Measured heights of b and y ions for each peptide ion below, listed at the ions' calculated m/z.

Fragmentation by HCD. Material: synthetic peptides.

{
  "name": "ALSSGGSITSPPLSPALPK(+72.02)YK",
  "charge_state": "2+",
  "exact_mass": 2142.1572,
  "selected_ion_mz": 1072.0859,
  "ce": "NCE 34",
  "msms": [[1282.741, 1000, "y11"], [607.345, 914, "y4"], [888.519, 461, "y7"], [1369.773, 198, "y12"], [1470.820, 160, "y13"], [975.551, 130, "y8"], [1185.688, 127, "y10"], [641.874, 108, "y11(2+)"], [720.429, 108, "y5"], [560.267, 99, "b7"], [185.128, 69, "b2"], [510.292, 57, "y3"], [416.214, 50, "b5"], [310.176, 47, "y2"], [147.113, 43, "y1"], [272.160, 41, "b3"]]
}

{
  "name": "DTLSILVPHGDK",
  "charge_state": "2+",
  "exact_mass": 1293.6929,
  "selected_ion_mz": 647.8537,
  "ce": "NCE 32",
  "msms": [[217.082, 1000, "b2"], [417.198, 784, "b4"], [553.273, 777, "y5"], [147.113, 628, "y1"], [965.541, 623, "y9"], [765.425, 548, "y7"], [652.341, 385, "y6"], [330.166, 340, "b3"], [319.161, 224, "y3"], [439.758, 184, "y8(2+)"], [878.509, 180, "y8"], [643.366, 178, "b6"], [976.546, 152, "b9"], [1078.625, 68, "y10"], [590.340, 67, "y11(2+)"], [742.435, 32, "b7"]]
}

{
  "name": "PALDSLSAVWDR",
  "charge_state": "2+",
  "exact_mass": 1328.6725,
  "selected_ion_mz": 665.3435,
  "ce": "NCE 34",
  "msms": [[169.097, 1000, "b2"], [1048.506, 909, "y9"], [1161.590, 805, "y10"], [933.479, 698, "y8"], [733.363, 687, "y6"], [175.119, 610, "y1"], [1232.627, 523, "y11"], [397.208, 274, "b4"], [846.447, 251, "y7"], [282.181, 184, "b3"], [646.331, 159, "y5"], [476.225, 126, "y3"], [575.294, 93, "y4"], [484.240, 56, "b5"], [290.146, 38, "y2"]]
}

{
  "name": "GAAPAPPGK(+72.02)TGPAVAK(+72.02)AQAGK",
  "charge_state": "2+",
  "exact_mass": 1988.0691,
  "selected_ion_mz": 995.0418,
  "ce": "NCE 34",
  "msms": [[811.449, 1000, "y16(2+)"], [1621.891, 197, "y16"], [297.156, 128, "b4"], [275.171, 123, "y3"], [474.267, 123, "y5"], [1170.648, 119, "y12"], [762.923, 109, "y15(2+)"], [1427.785, 93, "y14"], [368.193, 86, "b5"], [1524.838, 84, "y15"], [745.420, 81, "y7"], [1069.600, 75, "y11"], [204.134, 71, "y2"], [1012.579, 64, "y10"], [674.383, 54, "y6"], [200.103, 53, "b3"], [465.246, 48, "b6"], [895.494, 41, "y18(2+)"], [1370.764, 40, "y13"], [147.113, 36, "y1"]]
}

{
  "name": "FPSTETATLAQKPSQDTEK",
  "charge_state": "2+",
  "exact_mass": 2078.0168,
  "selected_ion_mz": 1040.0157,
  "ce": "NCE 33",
  "msms": [[804.373, 1000, "y7"], [1131.564, 365, "y10"], [932.468, 269, "y8"], [1345.696, 240, "y12"], [1517.781, 176, "y14"], [1244.648, 168, "y11"], [377.203, 154, "y3"], [1416.733, 137, "y13"], [147.113, 109, "y1"], [332.160, 108, "b3"], [917.955, 104, "y17(2+)"], [245.128, 97, "b2"], [966.481, 92, "y18(2+)"], [707.321, 89, "y6"], [1060.527, 80, "y9"], [874.439, 80, "y16(2+)"], [734.336, 67, "b7"], [433.208, 64, "b4"], [1019.504, 58, "b10"]]
}